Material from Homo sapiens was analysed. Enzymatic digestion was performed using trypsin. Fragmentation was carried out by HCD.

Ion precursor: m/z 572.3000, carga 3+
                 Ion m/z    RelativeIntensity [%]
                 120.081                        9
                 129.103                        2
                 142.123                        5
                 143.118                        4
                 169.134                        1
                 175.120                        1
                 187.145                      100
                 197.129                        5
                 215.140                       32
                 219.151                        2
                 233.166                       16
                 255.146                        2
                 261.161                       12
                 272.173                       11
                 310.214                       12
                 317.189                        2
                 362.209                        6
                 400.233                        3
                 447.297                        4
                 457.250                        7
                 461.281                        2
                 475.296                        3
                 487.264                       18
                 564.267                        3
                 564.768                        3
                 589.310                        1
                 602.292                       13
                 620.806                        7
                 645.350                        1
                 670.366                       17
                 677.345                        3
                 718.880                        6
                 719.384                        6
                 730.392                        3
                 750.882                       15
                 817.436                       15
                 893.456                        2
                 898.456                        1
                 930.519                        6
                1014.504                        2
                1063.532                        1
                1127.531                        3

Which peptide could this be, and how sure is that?
TIFIISM(ox)YKDSQPR
Estimated confidence: confident
Not ruled out: n/a

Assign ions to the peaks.
- a2, 187.15
- b2, 215.14
- y4, 487.26
- IF-CO internal, 233.17
- y12^2, 750.88
- y5, 602.29
- IF internal, 261.16
- y2, 272.17
- immonium F, 120.08
- y10^2, 620.81
- y12-CH4SO^2 isotope, 719.38
- b3, 362.21
- y12-CH4SO^2, 718.88
- b2-H2O, 197.13
- a4, 447.30
- y11^2, 677.35
- y9^2 isotope, 564.77
- y6, 730.39
- y3, 400.23
- y9^2, 564.27
- y9, 1127.53
- b4, 475.30
- y7, 893.46
- y2-NH3, 255.15
- FIIS internal, 461.28
- y11-CH4SO^2, 645.35
- y1, 175.12